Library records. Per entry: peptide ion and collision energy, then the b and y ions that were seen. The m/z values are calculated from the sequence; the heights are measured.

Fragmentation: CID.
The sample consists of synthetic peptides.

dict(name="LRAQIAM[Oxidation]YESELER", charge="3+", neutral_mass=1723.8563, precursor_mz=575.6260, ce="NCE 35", ms2=[(171.118,4,"b3^2"),(175.119,47,"y1"),(209.126,2,"y3^2"),(235.148,11,"b4^2"),(270.192,34,"b2"),(273.648,5,"y4^2"),(291.690,16,"b5^2"),(304.162,139,"y2"),(317.164,67,"y5^2"),(327.208,116,"b6^2"),(341.230,19,"b3"),(381.685,90,"y6^2"),(400.726,552,"b7^2"),(417.246,222,"y3"),(463.217,333,"y7^2"),(469.288,116,"b4"),(482.258,325,"b8^2"),(536.734,515,"y8^2"),(546.779,999,"b9^2"),(582.372,193,"b5"),(590.295,193,"b10^2"),(628.795,73,"y10^2"),(633.320,973,"y5"),(653.409,272,"b6"),(711.358,352,"b12^2"),(728.343,64,"y12^2"),(762.363,450,"y6"),(775.880,287,"b13^2"),(800.445,307,"b7"),(806.393,20,"y13^2"),(925.426,611,"y7"),(963.508,69,"b8"),(1072.462,115,"y8"),(1092.551,27,"b9"),(1143.499,15,"y9"),(1179.583,4,"b10"),(1308.625,3,"b11"),(1421.709,1,"b12")])

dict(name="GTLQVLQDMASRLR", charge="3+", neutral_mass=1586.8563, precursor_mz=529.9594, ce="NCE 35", ms2=[(159.076,22,"b2"),(175.119,2,"y1"),(222.656,3,"y3^2"),(266.172,10,"y4^2"),(272.160,24,"b3"),(288.203,7,"y2"),(301.690,24,"y5^2"),(367.211,49,"y6^2"),(400.219,62,"b4"),(424.724,74,"y7^2"),(444.304,4,"y3"),(488.753,225,"y8^2"),(499.287,143,"b5"),(545.295,872,"y9^2"),(594.830,506,"y10^2"),(602.373,1,"y5"),(612.372,41,"b6"),(650.838,28,"b12^2"),(658.859,999,"y11^2"),(715.401,579,"y12^2"),(733.414,7,"y6"),(740.430,7,"b7"),(765.925,3,"y13^2"),(848.441,1,"y7"),(855.457,8,"b8"),(986.498,1,"b9"),(1057.535,2,"b10"),(1144.567,1,"b11")])

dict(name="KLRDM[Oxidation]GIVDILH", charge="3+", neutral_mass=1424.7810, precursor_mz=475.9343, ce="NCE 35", ms2=[(156.077,566,"y1"),(242.186,7,"b2"),(249.140,22,"y4^2"),(257.161,43,"b4^2"),(269.161,80,"y2"),(298.674,107,"y5^2"),(330.679,16,"b5^2"),(355.216,15,"y6^2"),(359.189,26,"b6^2"),(382.245,243,"y3"),(383.727,201,"y7^2"),(398.287,54,"b3"),(415.731,311,"b7^2"),(457.244,354,"y8^2"),(465.266,138,"b8^2"),(497.272,255,"y4"),(513.314,173,"b4"),(514.758,662,"y9^2"),(522.779,300,"b9^2"),(579.321,369,"b10^2"),(592.808,149,"y10^2"),(596.340,642,"y5"),(635.863,999,"b11^2"),(649.350,936,"y11^2"),(660.350,18,"b5"),(709.424,20,"y6"),(717.371,10,"b6"),(766.446,75,"y7"),(830.455,27,"b7"),(913.481,41,"y8"),(929.524,13,"b8"),(1028.508,16,"y9"),(1044.551,9,"b9"),(1157.635,25,"b10")])

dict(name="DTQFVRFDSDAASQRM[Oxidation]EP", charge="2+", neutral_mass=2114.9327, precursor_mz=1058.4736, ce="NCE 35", ms2=[(345.140,2,"b3"),(392.149,2,"y3"),(492.209,5,"b4"),(548.250,4,"y4"),(548.757,1,"b9^2"),(554.240,1,"y10^2"),(591.277,6,"b5"),(606.270,1,"b10^2"),(676.308,8,"y5"),(677.307,2,"b12^2"),(685.288,3,"y12^2"),(747.378,21,"b6"),(763.339,19,"y13^2"),(763.340,19,"y6"),(784.852,3,"b14^2"),(834.377,17,"y7"),(862.903,76,"b15^2"),(886.407,10,"y15^2"),(894.447,63,"b7"),(905.415,360,"y8"),(936.421,31,"b16^2"),(950.436,13,"y16^2"),(1000.942,999,"b17^2"),(1000.960,999,"y17^2"),(1009.474,563,"b8"),(1020.441,12,"y9"),(1096.506,65,"b9"),(1107.474,267,"y10"),(1211.533,565,"b10"),(1222.500,24,"y11"),(1282.570,25,"b11"),(1353.607,32,"b12"),(1369.569,16,"y12"),(1440.639,9,"b13"),(1525.670,1,"y13"),(1568.698,16,"b14"),(1724.799,2,"b15"),(1771.807,1,"y15")])

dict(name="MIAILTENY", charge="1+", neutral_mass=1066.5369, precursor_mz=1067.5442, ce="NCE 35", ms2=[(296.124,2,"y2"),(316.169,81,"b3"),(425.167,43,"y3"),(429.253,383,"b4"),(526.214,227,"y4"),(542.337,624,"b5"),(639.298,621,"y5"),(643.385,411,"b6"),(752.383,647,"y6"),(772.427,961,"b7"),(823.420,373,"y7"),(886.470,999,"b8"),(936.504,104,"y8")])

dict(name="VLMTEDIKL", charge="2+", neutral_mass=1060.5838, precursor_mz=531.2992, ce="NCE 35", ms2=[(213.160,296,"b2"),(260.197,115,"y2"),(344.200,57,"b3"),(373.281,115,"y3"),(425.223,136,"y7^2"),(445.248,43,"b4"),(465.752,201,"b8^2"),(481.765,23,"y8^2"),(488.308,56,"y4"),(574.291,22,"b5"),(617.350,86,"y5"),(689.317,97,"b6"),(718.398,317,"y6"),(802.401,223,"b7"),(849.439,999,"y7"),(930.496,132,"b8"),(962.523,43,"y8")])

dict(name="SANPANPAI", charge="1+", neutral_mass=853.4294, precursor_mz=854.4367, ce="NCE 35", ms2=[(273.119,10,"b3"),(300.192,32,"y3"),(370.172,29,"b4"),(414.235,78,"y4"),(441.209,62,"b5"),(485.272,4,"y5"),(555.252,999,"b6"),(582.325,561,"y6"),(652.305,53,"b7"),(696.367,216,"y7"),(723.342,201,"b8"),(767.405,1,"y8")])

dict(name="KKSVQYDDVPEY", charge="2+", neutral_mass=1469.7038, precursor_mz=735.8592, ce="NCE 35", ms2=[(257.197,7,"b2"),(311.124,11,"y2"),(344.229,4,"b3"),(408.177,608,"y3"),(425.227,3,"b7^2"),(443.298,20,"b4"),(507.245,131,"y4"),(532.275,9,"b9^2"),(571.356,42,"b5"),(580.801,51,"b10^2"),(622.272,19,"y5"),(645.322,337,"b11^2"),(737.299,1,"y6"),(849.446,73,"b7"),(900.362,15,"y7"),(964.473,187,"b8"),(1028.421,16,"y8"),(1063.542,999,"b9"),(1127.489,2,"y9"),(1160.595,4,"b10"),(1214.521,3,"y10"),(1289.637,9,"b11"),(1342.616,10,"y11")])

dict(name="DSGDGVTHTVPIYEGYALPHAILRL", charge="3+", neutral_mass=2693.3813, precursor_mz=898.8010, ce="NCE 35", ms2=[(260.088,1,"b3"),(288.203,14,"y2"),(293.208,8,"y5^2"),(361.737,33,"y6^2"),(375.115,7,"b4"),(385.159,1,"b8^2"),(401.287,56,"y3"),(410.264,114,"y7^2"),(432.136,4,"b5"),(466.806,25,"y8^2"),(485.217,14,"b10^2"),(502.324,15,"y9^2"),(514.371,56,"y4"),(531.205,14,"b6"),(533.744,8,"b11^2"),(583.856,20,"y10^2"),(585.408,89,"y5"),(590.286,2,"b12^2"),(612.367,49,"y11^2"),(632.252,13,"b7"),(671.817,19,"b13^2"),(676.888,14,"y12^2"),(722.467,80,"y6"),(736.339,33,"b14^2"),(758.420,53,"y13^2"),(764.849,108,"b15^2"),(769.311,35,"b8"),(819.520,999,"y7"),(846.381,95,"b16^2"),(863.488,221,"y15^2"),(870.359,70,"b9"),(881.900,83,"b17^2"),(913.022,20,"y16^2"),(932.604,156,"y8"),(938.442,51,"b18^2"),(963.546,73,"y17^2"),(969.427,189,"b10"),(1003.641,143,"y9"),(1032.075,115,"y18^2"),(1055.497,36,"b20^2"),(1066.480,7,"b11"),(1082.599,176,"y19^2"),(1091.016,25,"b21^2"),(1147.558,76,"b22^2"),(1160.644,13,"y21^2"),(1166.704,41,"y10"),(1179.564,87,"b12"),(1204.100,52,"b23^2"),(1218.158,7,"y22^2"),(1223.726,96,"y11"),(1246.668,8,"y23^2"),(1290.184,1,"y24^2"),(1342.627,33,"b13"),(1352.769,30,"y12"),(1471.670,27,"b14"),(1515.832,17,"y13"),(1528.691,27,"b15"),(1628.916,2,"y14"),(1691.755,8,"b16"),(1725.969,15,"y15"),(1762.792,23,"b17"),(1825.037,1,"y16"),(1875.876,41,"b18"),(1926.085,1,"y17")])

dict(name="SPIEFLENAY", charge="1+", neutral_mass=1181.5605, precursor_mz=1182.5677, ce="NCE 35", ms2=[(367.161,4,"y3"),(427.219,18,"b4"),(496.204,7,"y4"),(574.287,82,"b5"),(609.288,12,"y5"),(687.371,179,"b6"),(756.356,60,"y6"),(816.414,251,"b7"),(885.399,63,"y7"),(930.457,191,"b8"),(998.483,7,"y8"),(1001.494,999,"b9"),(1095.536,3,"y9")])

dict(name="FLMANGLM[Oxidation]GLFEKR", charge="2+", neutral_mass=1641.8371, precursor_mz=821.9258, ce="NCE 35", ms2=[(261.160,156,"b2"),(303.214,330,"y2"),(392.200,153,"b3"),(432.257,144,"y3"),(448.737,34,"y7^2"),(463.237,110,"b4"),(505.279,130,"y8^2"),(577.280,118,"b5"),(579.325,459,"y4"),(590.811,83,"y10^2"),(626.329,385,"y11^2"),(634.302,117,"b6"),(691.850,705,"y12^2"),(692.409,788,"y5"),(747.386,247,"b7"),(748.392,370,"y13^2"),(749.430,776,"y6"),(894.421,82,"b8"),(896.466,427,"y7"),(951.443,81,"b9"),(1009.550,246,"y8"),(1064.527,156,"b10"),(1066.571,999,"y9"),(1180.614,471,"y10"),(1211.595,21,"b11"),(1251.651,245,"y11"),(1340.638,144,"b12"),(1382.692,173,"y12"),(1468.733,84,"b13"),(1495.776,132,"y13")])

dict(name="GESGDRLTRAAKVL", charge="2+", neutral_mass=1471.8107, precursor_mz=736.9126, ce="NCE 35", ms2=[(231.170,4,"y2"),(274.103,2,"b3"),(331.125,1,"b4"),(358.172,1,"b7^2"),(359.265,8,"y3"),(379.748,1,"y7^2"),(430.302,7,"y4"),(436.290,3,"y8^2"),(446.152,5,"b5"),(486.746,33,"b9^2"),(501.340,15,"y5"),(514.340,432,"y9^2"),(522.265,12,"b10^2"),(557.784,18,"b11^2"),(571.854,12,"y10^2"),(600.365,14,"y11^2"),(602.253,37,"b6"),(621.831,262,"b12^2"),(643.881,999,"y12^2"),(657.441,90,"y6"),(671.365,166,"b13^2"),(708.402,8,"y13^2"),(715.337,102,"b7"),(758.488,31,"y7"),(816.385,13,"b8"),(871.572,67,"y8"),(972.486,19,"b9"),(1027.673,15,"y9"),(1043.523,3,"b10"),(1114.560,17,"b11"),(1142.700,1,"y10"),(1199.722,1,"y11"),(1242.655,1,"b12"),(1286.754,1,"y12"),(1415.797,1,"y13")])

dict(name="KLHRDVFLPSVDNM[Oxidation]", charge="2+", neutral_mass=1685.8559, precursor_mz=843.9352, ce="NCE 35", ms2=[(242.186,1,"b2"),(280.096,34,"y2"),(379.245,10,"b3"),(395.123,33,"y3"),(448.759,2,"b7^2"),(494.192,22,"y4"),(505.301,6,"b8^2"),(535.346,19,"b4"),(553.827,12,"b9^2"),(581.224,16,"y5"),(597.343,24,"b10^2"),(646.877,61,"b11^2"),(650.373,68,"b5"),(678.276,769,"y6"),(704.391,194,"b12^2"),(723.346,84,"y12^2"),(749.442,106,"b6"),(761.412,144,"b13^2"),(779.888,41,"y13^2"),(791.360,162,"y7"),(896.510,191,"b7"),(938.429,41,"y8"),(1009.594,999,"b8"),(1037.497,22,"y9"),(1106.647,26,"b9"),(1152.524,4,"y10"),(1193.679,16,"b10"),(1292.747,78,"b11"),(1308.625,16,"y11"),(1407.774,77,"b12"),(1445.684,8,"y12"),(1521.817,4,"b13"),(1558.768,2,"y13")])

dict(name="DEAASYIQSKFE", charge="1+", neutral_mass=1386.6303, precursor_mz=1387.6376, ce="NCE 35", ms2=[(387.151,3,"b4"),(423.224,20,"y3"),(474.183,57,"b5"),(510.256,48,"y4"),(637.246,97,"b6"),(638.314,136,"y5"),(750.330,200,"b7"),(751.398,154,"y6"),(878.389,97,"b8"),(914.462,78,"y7"),(965.421,200,"b9"),(1001.494,125,"y8"),(1072.531,81,"y9"),(1093.516,168,"b10"),(1143.568,188,"y10"),(1240.584,999,"b11"),(1272.611,321,"y11")])